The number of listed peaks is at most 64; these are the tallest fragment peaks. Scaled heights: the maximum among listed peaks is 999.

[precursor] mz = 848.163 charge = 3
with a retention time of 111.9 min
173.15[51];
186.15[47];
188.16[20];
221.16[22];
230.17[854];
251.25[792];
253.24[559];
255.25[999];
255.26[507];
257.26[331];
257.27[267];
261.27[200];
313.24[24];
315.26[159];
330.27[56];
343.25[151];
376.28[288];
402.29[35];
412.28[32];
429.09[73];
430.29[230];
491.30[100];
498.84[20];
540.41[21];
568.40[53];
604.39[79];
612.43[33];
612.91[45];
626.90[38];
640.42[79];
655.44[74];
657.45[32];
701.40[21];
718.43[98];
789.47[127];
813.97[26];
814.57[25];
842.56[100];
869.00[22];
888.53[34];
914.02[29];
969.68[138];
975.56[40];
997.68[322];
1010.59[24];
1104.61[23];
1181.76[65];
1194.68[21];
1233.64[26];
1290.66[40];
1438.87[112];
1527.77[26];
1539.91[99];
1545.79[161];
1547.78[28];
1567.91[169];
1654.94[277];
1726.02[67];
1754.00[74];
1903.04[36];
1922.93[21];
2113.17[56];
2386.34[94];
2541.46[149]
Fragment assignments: 376.28 -> y1, 491.30 -> y2, 604.39 -> y3, 718.43 -> y4, 789.47 -> y5, 888.53 -> y6, 975.56 -> y7, 1104.61 -> y8, 1290.66 -> y10, 1545.79 -> y13, 1903.04 -> y14, 2113.17 -> y16, 343.25 -> b1, 430.29 -> b2, 640.42 -> b4, 997.68 -> b5, 1181.76 -> b7, 626.90 -> b8^2, 1438.87 -> b10, 1567.91 -> b11, 1654.94 -> b12, 1754.00 -> b13, 701.40 -> y4-NH3, 1527.77 -> y13-H2O, 412.28 -> b2-H2O, 869.00 -> b13-NH3^2, 315.26 -> a1, 402.29 -> a2, 612.43 -> a4, 969.68 -> a5, 1539.91 -> a11, 1726.02 -> a13, 568.40 -> int PLK[TMT6plex], 655.44 -> int SPLK[TMT6plex], 230.17 -> intact tag
Match: [TMT6plex]-LSPLK[TMT6plex]PSAGEESVANLDK[TMT6plex], secure, 99%
Theoretical neutral mass: 2541.4623 Da | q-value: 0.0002 | Protein: Succinate dehydrogenase [ubiquinone] flavoprotein subunit, mitochondrial (A0A3Q2DQ87) | Position in protein: 480-497 | Taxon: Cyprinodon variegatus

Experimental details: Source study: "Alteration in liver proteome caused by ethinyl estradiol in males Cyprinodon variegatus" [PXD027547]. The sample was sourced from Cyprinodon variegatus. Conditions of this sample: run type: fraction series; material: liver; sex: male; TMT mix: 5 ethinyl estradiol 100 ng/L pools and 5 solvent control (DMSO) pools; time: 7 days exposure. The protease used was trypsin. The mass spectrometer was LTQ Orbitrap Elite.